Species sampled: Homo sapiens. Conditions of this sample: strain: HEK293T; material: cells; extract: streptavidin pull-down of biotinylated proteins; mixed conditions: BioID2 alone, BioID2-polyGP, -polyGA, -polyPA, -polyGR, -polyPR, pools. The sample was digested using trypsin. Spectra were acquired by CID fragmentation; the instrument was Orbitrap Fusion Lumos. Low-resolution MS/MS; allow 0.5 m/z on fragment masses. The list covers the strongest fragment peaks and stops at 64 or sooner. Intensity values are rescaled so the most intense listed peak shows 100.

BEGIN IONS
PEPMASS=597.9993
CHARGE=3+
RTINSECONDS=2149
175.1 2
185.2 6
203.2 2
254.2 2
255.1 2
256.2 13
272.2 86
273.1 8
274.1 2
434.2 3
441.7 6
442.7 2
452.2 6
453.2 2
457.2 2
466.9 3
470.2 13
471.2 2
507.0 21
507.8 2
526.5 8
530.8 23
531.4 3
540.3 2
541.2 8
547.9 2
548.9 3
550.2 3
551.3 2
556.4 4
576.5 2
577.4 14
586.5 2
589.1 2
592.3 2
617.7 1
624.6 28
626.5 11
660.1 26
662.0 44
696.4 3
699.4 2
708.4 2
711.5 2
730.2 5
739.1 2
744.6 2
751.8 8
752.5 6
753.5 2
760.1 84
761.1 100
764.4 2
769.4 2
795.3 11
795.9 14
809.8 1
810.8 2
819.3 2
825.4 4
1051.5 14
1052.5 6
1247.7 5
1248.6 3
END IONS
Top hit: TTAPVPEPTK(+229.16)PGDPR
Confidence: firm, 99%
Other candidates: none found
PTMs: a TMT 6/10/11-plex tag on K10; Monoisotopic mass: 1790.9730 Da; Share of listed intensity explained: 69%; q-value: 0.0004; Source protein: Zinc finger CCCH domain-containing protein 18 (ZC3H18, Q86VM9); Species: Homo sapiens; Order not shown by the fragments: P4-V5, P6-E7, P8-K10, P11-D13, P14-R15
Matched peaks: b2 = 203.2, b3-18 = 256.2, y2 = 272.2, y10^3+ = 441.7, b5-18 = 452.2, b5-18 isotope = 453.2, b5 = 470.2, b5 isotope = 471.2, y12^3+ = 507.0, y13^3+ = 530.8, y5 = 541.2, y8^2+ = 548.9, b10^2+ = 626.5, y10^2+ = 662.0, b7 = 696.4, b13-18^2+ or y12-17^2+ = 751.8, y12^2+ = 760.1, b13^2+ = 761.1, y13^2+ = 795.9